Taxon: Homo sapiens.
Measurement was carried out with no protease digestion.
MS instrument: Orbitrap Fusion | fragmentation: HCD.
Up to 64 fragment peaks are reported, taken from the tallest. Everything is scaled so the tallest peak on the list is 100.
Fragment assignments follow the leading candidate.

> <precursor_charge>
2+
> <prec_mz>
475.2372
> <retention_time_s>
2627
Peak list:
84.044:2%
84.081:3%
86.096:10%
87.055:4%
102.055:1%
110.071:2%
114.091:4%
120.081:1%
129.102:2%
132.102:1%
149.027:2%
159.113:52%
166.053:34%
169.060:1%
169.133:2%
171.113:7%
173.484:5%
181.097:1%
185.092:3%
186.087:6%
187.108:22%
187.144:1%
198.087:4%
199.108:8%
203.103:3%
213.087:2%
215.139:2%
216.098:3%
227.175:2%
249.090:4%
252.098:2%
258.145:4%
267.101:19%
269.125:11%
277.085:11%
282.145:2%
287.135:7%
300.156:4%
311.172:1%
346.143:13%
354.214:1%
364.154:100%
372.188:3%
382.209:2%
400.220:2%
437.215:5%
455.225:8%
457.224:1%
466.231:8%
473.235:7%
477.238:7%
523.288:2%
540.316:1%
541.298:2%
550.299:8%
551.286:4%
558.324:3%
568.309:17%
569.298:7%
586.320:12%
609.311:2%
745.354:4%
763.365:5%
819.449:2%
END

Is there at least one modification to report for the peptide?
Yes, modified as follows: oxidation on M9.

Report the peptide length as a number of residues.
Length: 9 residues.

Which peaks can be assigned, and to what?
86.10 = immonium L/I, 87.06 = immonium N, 102.06 = y1-CH4SO, 159.11 = a2, 166.05 = y1, 171.11 = int VA, 181.10 = int PT-H2O, 186.09 = int AN, 187.11 = b2, 187.14 = int TI-CO, 198.09 = int NT-H2O, 199.11 = int PT, 203.10 = y2-CH4SO, 215.14 = int TI, 216.10 = int NT, 249.09 = y2-H2O, 258.15 = b3, 267.10 = y2, 269.13 = int ANT-H2O, 287.14 = int ANT, 300.16 = y3-CH4SO, 346.14 = y3-H2O, 364.15 = y3, 372.19 = b4, 400.22 = int ANTI, 455.23 = b5-H2O, 466.23 = prec-H2O^2+, 473.24 = b5, 477.24 = y4, 558.32 = a6, 568.31 = b6-H2O, 569.30 = b6-NH3, 586.32 = b6, 745.35 = y7-H2O, 763.37 = y7

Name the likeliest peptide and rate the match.
1. SVANTIPTM[Oxidation]	confident

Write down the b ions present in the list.
b2, b3, b4, b5 and b6.

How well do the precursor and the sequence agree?
That is an error of +1.3 ppm, since the calculated m/z is 475.2366.